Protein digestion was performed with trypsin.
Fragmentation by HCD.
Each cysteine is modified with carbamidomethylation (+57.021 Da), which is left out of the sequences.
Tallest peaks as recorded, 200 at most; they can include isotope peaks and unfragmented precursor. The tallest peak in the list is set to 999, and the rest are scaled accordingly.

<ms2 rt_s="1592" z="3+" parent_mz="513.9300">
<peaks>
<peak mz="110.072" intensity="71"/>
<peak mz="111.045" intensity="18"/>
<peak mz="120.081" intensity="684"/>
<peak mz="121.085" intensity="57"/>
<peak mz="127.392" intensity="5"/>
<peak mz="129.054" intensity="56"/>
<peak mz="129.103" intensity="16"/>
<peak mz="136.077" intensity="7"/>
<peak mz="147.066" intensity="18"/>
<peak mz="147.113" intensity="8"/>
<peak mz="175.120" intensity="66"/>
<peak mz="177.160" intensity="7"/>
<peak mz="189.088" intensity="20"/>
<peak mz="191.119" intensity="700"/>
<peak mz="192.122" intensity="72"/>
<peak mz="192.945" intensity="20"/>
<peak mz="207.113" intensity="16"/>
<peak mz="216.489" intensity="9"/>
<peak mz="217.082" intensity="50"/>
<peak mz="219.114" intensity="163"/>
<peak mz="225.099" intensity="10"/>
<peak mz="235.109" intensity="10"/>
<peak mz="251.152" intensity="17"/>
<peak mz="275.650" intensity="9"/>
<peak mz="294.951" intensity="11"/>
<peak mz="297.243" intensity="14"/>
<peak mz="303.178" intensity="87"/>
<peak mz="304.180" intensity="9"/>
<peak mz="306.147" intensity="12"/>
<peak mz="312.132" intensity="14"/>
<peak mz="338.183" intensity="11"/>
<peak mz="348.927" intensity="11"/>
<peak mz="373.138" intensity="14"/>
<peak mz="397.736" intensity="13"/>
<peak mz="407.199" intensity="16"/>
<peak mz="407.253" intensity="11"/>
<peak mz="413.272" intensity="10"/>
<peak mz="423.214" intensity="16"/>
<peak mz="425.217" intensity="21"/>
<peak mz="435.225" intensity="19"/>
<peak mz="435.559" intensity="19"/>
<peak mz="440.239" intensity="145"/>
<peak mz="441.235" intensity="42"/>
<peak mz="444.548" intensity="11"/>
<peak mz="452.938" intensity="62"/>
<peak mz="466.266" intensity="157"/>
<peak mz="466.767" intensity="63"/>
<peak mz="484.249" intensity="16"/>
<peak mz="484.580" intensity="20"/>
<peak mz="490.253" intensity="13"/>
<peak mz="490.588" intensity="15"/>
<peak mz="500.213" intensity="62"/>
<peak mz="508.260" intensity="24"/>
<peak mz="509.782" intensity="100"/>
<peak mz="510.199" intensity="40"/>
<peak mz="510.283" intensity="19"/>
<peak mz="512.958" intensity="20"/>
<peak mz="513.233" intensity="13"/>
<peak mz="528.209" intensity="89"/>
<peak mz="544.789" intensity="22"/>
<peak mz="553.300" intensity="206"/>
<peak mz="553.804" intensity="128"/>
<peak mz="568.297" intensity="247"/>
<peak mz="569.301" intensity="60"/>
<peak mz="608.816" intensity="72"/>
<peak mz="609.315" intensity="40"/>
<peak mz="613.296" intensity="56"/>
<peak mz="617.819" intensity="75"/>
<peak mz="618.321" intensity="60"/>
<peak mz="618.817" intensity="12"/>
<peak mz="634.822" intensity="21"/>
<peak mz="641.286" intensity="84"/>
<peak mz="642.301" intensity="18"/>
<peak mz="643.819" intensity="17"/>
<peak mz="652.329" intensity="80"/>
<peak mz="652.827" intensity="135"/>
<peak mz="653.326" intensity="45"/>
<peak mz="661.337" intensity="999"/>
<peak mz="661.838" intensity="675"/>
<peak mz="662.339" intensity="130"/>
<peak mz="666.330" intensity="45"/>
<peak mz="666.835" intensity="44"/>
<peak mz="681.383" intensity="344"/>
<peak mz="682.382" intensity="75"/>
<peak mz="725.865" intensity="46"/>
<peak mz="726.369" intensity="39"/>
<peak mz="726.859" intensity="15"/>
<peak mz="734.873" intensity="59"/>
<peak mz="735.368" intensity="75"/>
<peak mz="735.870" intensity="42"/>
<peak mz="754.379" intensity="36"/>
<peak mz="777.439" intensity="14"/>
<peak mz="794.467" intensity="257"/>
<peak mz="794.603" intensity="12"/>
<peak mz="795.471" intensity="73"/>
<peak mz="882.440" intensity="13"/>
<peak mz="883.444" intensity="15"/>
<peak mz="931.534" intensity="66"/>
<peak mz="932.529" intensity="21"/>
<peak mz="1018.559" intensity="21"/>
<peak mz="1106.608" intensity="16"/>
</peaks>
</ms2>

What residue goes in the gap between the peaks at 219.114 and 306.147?
Delta = 87.033; match: serine (S) (residue mass 87.032).

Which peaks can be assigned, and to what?
- y1 +R, 175.12
- y2 +Q, 303.18
- y3 +H, 440.24
- y4 +Q, 568.30
- y5 +I, 681.38
- y6 +L, 794.47
- y6 2+, 397.74
- y7 +H, 931.53
- y7 2+, 466.27
- y8 +S, 1018.56
- y8 2+, 509.78
- y9 2+ +S, 553.30
- y10 2+ +Q(deam), 617.82
- y11 2+ +S, 661.34
- y12 2+ +F, 734.87
- y12 3+, 490.25
- b2 +AF, 219.11
- b3 +S, 306.15
- y3-NH3, 423.21
- y6-NH3, 777.44
- y9-NH3 2+, 544.79
- y10-H2O 2+, 608.82
- y11-H2O 2+, 652.33
- y11-NH3 2+, 652.83
- y12-H2O 2+, 725.87
- a2, 191.12
- internal-SQ(deam)-CO, 189.09
- internal-FS-CO, 207.11
- internal-SQ(deam), 217.08
- internal-SH, 225.10
- internal-FS, 235.11
- internal-HL, 251.15
- internal-SSH, 312.13
- internal-SHL, 338.18
- internal-SSHL, 425.22
- imm. H, 110.07
- imm. F, 120.08
- imm. F M+1, 121.09
- a2 M+1, 192.12
- y2 M+1, 304.18
- y7 2+ M+1, 466.77
- y12 3+ M+1, 490.59
- y8 2+ M+1, 510.28
- y9 2+ M+1, 553.80
- y4 M+1, 569.30
- y10-H2O 2+ M+1, 609.32
- y10 2+ M+1, 618.32
- y11-NH3 2+ M+1, 653.33
- y11 2+ M+1, 661.84
- y11 2+ M+2, 662.34
- y5 M+1, 682.38
- y12-H2O 2+ M+1, 726.37
- y12 2+ M+1, 735.37
- y12 2+ M+2, 735.87
- y6 M+1, 795.47

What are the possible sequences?
1. AFSQ(deam)SSHLIQHQR [0.99]